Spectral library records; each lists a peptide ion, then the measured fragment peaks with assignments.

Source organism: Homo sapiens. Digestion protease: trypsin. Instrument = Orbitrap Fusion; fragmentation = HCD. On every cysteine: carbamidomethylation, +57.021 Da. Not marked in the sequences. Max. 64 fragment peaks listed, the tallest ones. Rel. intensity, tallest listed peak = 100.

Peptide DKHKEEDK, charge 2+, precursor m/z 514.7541
129.102/68 = y1-H2O
130.086/12 = y1-NH3
139.969/9
147.112/41 = y1
162.014/10
226.118/28 = b2-H2O
231.123/22
244.129/31 = b2
248.858/11
262.139/29 = y2
266.162/24 = int. KH
346.963/12
363.177/35 = b3-H2O
381.187/13 = b3
384.186/14 = b6++
391.180/14 = y3
393.194/53 = y6++
457.240/24 = y7++
478.256/60
502.217/28 = y4-H2O
505.749/14 = parent-H2O++
506.246/31 = parent-NH3++
520.225/37 = y4
639.278/26
648.320/65 = y5
767.371/51 = b6
785.380/100 = y6
882.390/30 = b7
Confidence: secure, 99%

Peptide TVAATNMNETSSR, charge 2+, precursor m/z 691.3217
124.290/6
124.396/6
124.410/5
129.102/16
141.427/6
173.128/76 = a2
173.449/21
181.304/7
201.123/37 = b2
215.137/10
272.162/30 = b3
335.986/9
407.366/8
450.230/12 = y4
530.329/31
531.331/40
659.874/11
693.312/38 = y6
802.404/16
822.470/10
824.359/29 = y7
938.403/40 = y8
939.429/21
1039.451/63 = y9
1092.474/10 = y10-H2O
1110.483/52 = y10
1181.518/100 = y11
Confidence: secure, 99%